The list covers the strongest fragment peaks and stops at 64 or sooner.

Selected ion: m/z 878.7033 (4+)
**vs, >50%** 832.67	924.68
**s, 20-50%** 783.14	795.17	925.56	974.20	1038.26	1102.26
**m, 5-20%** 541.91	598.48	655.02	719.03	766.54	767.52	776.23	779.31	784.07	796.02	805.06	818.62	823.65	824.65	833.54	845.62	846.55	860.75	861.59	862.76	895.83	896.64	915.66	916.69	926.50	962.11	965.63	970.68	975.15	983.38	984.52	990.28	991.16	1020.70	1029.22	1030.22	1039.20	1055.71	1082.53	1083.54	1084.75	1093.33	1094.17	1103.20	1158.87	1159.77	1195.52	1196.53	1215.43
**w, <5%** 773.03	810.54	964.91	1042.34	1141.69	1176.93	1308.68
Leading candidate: ALDHQDVFGVLLQQVGTTGEIHDYSALITELK as its M+1 isotope, probability 85%
Molecular formula: C157H248N40O51
Calculated mass: 3509.8042 Da
Measured neutral mass: 3510.784 Da (M+1 peak)
Ions assigned: y13++ 766.54; y14++ 795.17; y15++ 845.62; y17++ 924.68; y18++ 974.20; y19++ 1038.26; y20++ 1102.26; y21++ 1158.87; y22++ 1215.43; b7 779.31; b9 983.38; b10 1082.53; b10++ 541.91; b11 1195.52; b11++ 598.48; b12 1308.68; b12++ 655.02; b13++ 719.03; b14++ 783.14; b15++ 832.67; b18++ 962.11; y17-H2O++ 915.66; y19-H2O++ 1029.22; b9 13C 984.52; b10 13C 1083.54; b11 13C 1196.53

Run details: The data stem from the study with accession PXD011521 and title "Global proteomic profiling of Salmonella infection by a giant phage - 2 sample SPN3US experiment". enzyme=trypsin. The instrument used was LTQ Orbitrap Velos. Low-resolution MS/MS; allow 0.5 m/z on fragment masses.